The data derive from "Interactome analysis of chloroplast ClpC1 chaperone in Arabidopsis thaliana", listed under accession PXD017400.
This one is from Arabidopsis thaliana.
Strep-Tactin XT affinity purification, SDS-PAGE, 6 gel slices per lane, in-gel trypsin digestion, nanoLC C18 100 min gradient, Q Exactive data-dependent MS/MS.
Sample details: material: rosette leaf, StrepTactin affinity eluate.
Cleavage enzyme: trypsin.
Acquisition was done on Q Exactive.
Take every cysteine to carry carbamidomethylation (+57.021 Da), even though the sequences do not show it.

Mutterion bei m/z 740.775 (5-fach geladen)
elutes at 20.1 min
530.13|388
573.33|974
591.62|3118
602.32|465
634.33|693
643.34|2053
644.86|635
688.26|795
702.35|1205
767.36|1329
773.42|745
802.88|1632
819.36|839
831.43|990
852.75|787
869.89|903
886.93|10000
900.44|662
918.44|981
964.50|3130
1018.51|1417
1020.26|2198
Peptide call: KEETTTEVKVEEEKPAVPAAEEEKSSEAAPVETK
P(correct): 0.60
Annotation: 573.33 = y_5, 1018.51 = y_10, 767.36 = y_14^2, 802.88 = y_15^2, 886.93 = y_17^2, 591.62 = y_17^3, 819.36 = b_7, 918.44 = b_8, 702.35 = b_12^2, 964.50 = b_17^2, 643.34 = b_17^3, 900.44 = b_8-H2O